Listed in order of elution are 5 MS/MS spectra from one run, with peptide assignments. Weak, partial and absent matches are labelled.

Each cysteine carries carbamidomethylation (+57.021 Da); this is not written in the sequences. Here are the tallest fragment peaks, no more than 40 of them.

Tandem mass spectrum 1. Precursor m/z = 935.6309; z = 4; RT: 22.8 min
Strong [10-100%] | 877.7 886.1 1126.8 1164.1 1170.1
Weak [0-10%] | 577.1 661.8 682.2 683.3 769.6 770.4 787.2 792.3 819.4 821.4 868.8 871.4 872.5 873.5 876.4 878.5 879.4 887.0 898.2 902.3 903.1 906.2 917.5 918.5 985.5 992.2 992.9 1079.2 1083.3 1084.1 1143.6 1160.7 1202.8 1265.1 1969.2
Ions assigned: {"886.1": "y17²⁺", "661.8": "y19³⁺ +PD", "1079.2": "y21²⁺ +SS", "1143.6": "y22²⁺ +E", "1265.1": "y25²⁺ +N[Deamidated]GA", "683.3": "b7", "792.3": "b16²⁺", "985.5": "b20²⁺", "1126.8": "b34³⁺", "1164.1": "b35-H2O³⁺", "1170.1": "b35³⁺ or y23-H2O²⁺"}
First choice: ASSEHNGPMDGQN[Deamidated]GAESSPDPPKGGSQHTDSGEMEVD, probability 70%; alternatively ASSEHN[Deamidated]GPMDGQNGAESSPDPPKGGSQHTDSGEMEVD, probability 5%; alternatively none of these, probability 25%
Localization is not certain.

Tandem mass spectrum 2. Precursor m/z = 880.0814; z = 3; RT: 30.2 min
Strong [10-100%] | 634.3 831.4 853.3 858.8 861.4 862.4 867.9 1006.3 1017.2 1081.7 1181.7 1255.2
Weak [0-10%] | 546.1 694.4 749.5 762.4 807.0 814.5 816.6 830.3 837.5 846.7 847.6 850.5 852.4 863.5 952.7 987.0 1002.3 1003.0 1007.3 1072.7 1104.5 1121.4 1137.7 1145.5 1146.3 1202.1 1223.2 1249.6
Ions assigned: {"634.3": "y5", "1006.3": "y8 +KED", "1249.6": "y10 +QD", "807.0": "y13²⁺ +LIH", "1081.7": "y17²⁺", "1181.7": "y19²⁺ +SI", "1255.2": "y20²⁺ +M[Oxidation]", "816.6": "b13²⁺", "861.4": "y7-NH3", "1104.5": "y9-NH3", "862.4": "y14-H2O²⁺", "1223.2": "b20-H2O²⁺", "1007.3": "y8 13C"}
First choice: KM[Oxidation]SIQEYELIHQDKEDEGCLR with an M+1 precursor, probability 99%
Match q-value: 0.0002
Protein match: Phosducin (Pdc, P20942)
Order not shown by the fragments: S3-I4, Q5-E8, L9-H11, Q12-D13, K14-D16, E17-R21

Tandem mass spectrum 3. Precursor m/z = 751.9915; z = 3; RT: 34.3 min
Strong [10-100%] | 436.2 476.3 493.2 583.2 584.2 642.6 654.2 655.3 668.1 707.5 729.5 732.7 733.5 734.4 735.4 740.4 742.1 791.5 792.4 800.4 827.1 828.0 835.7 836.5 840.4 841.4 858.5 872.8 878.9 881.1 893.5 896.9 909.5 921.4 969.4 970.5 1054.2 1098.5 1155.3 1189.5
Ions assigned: {"436.2": "y3 +CEK", "583.2": "y4 +F", "654.2": "y5 +A", "840.4": "y7 +SV", "969.4": "y8 +E", "881.1": "y15²⁺", "493.2": "b4", "707.5": "b12²⁺", "800.4": "b14²⁺ +SV", "835.7": "b15²⁺ +A", "909.5": "b16²⁺ +F", "476.3": "b8²⁺ or b4-NH3", "791.5": "b7 or b14-H2O²⁺", "1054.2": "b18²⁺ or y18-H2O²⁺", "1098.5": "y9 or b9", "1155.3": "y10 or b10", "584.2": "y4 13C", "655.3": "y5 13C", "970.5": "y8 13C"}
First choice: KYSNPSNCFGEESVAFCEK with an M+1 precursor, probability 99%
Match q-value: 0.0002
Order not shown by the fragments: K1-N4, P5-E11, S13-V14, C17-K19

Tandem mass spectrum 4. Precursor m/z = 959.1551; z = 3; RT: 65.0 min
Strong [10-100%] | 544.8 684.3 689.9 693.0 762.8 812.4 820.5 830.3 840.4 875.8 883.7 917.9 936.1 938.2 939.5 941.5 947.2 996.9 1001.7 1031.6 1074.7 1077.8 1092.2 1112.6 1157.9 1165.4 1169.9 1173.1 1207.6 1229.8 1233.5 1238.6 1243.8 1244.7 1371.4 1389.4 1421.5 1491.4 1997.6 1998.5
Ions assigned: {"1074.7": "y10", "693.0": "y13²⁺ +PNV", "1077.8": "b11", "1233.5": "b13 +GV", "1243.8": "b26²⁺", "941.5": "b20-H2O²⁺"}
First choice: SVGATDGSSWEGVGVTPNVVVSSELALTR with an M+1 precursor, probability 55%; alternatively none of these, probability 45%

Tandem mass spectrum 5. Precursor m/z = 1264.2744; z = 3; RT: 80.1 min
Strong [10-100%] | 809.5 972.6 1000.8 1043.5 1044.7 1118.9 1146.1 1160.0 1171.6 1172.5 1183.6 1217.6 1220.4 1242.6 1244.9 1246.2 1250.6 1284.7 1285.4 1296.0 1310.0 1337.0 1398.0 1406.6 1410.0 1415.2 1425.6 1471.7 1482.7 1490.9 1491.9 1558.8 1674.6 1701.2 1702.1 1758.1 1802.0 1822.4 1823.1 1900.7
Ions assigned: {"809.5": "y6", "972.6": "y7 +Y", "1043.5": "y8 +A", "1171.6": "y9 +Q", "1284.7": "y10 +L", "1398.0": "y11 +I", "1674.6": "y26²⁺", "1802.0": "b14", "1900.7": "b15 +V", "1310.0": "b21²⁺", "1410.0": "b23²⁺ +QA", "1701.2": "b27²⁺", "1758.1": "b28²⁺ +L", "1822.4": "b29²⁺ +E", "1044.7": "y8 13C", "1172.5": "y9 13C"}
First choice: VVMLFNIENWHCEEVTFDEILQAYCFILEK with an M+1 precursor, probability 90%
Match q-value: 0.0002
Protein match: Retinaldehyde-binding protein 1 (Rlbp1, A6JC48)
Order not shown by the fragments: V1-L4, F5-E14, T16-E19, C25-I27

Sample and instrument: The sample under study is from Rattus norvegicus. Retina proteins trypsin-digested, C18 cleanup; nanoLC (bioZen Peptide XB-C18, 15 cm, 100 min gradient) on LTQ Orbitrap Velos Pro, data-dependent acquisition, Orbitrap MS1 at 60,000, ion-trap CID MS/MS; label-free spectral counting. Sample details: strain: Brown Norway; material: retina. Proteolysis was carried out with trypsin. Instrument for these spectra: LTQ Orbitrap Velos. MS2 resolution: low (0.5 m/z tolerance).